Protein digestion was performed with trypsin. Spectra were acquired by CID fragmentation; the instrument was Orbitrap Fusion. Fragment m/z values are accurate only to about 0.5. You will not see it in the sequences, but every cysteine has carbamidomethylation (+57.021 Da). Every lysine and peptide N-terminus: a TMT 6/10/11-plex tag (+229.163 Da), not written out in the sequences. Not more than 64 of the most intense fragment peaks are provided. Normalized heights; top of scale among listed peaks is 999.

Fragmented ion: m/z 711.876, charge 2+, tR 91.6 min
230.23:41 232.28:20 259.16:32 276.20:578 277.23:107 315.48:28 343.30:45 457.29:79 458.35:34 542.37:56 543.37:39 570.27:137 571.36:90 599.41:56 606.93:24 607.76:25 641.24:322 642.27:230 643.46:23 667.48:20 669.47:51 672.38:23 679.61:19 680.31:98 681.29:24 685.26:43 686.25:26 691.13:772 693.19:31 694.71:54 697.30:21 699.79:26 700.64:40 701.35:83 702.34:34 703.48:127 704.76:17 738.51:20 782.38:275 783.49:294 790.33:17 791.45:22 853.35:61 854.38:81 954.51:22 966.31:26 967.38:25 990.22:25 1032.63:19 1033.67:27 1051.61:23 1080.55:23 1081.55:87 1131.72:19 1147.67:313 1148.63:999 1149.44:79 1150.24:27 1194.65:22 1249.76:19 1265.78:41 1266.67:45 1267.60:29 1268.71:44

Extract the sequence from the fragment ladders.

From precursor m/z 711.876 and charge 2+, the neutral mass comes to 1421.737 Da.

Beginning at water plus a proton (19.018), read the y ions from the C-terminus:
y2 276.20: +257.18 = a gap that could be A + W, or C(+57.02) + P, or E + Q, or R + T
y? 641.24: +365.04 = a gap, not read here
y? 853.35: +212.11 = a gap that could be D + P, or L/I + V
y? 966.31: +112.96 = L/I
y? 1080.55: +114.24 = N
Beyond the last y ion, up to the whole peptide (MH+): 342.19 = L/I with the terminal +229.16

b-ion ladder, read starting at the N-terminus, from a single proton (1.007):
b1 343.30: +342.29 = L/I with the terminal +229.16
b2 457.29: +113.99 = N
b3 570.27: +112.98 = L/I
b4 667.48: +97.21 = P
b5 782.38: +114.90 = D
b7 1032.63: +250.25 = a gap that could be H + L/I, or S + Y
b8 1147.67: +115.04 = D
Delta (MH+ - H2O - last b): 257.06 = a gap that could be A + W, or C(+57.02) + P, or E + Q, or R + T

That gives LNLPD<gap 250.25>D<gap 257.18>; these steps do not settle the rest. Leu and Ile weigh the same, so both are written L.

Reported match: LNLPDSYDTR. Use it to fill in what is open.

Gap 250.25 -> SY (250.095)
Gap 257.18 -> TR (257.149)
Its calculated mass is 1421.735 Da, and the precursor gives 1421.737.

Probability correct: 0.99
What each peak is:
m/z 259.16: y2-17
m/z 276.20: y2
m/z 343.30: b1
m/z 457.29: b2
m/z 542.37: a3
m/z 570.27: b3
m/z 641.24: y5
m/z 667.48: b4
m/z 782.38: b5
m/z 853.35: y7
m/z 966.31: y8
m/z 1032.63: b7
m/z 1080.55: y9
m/z 1147.67: b8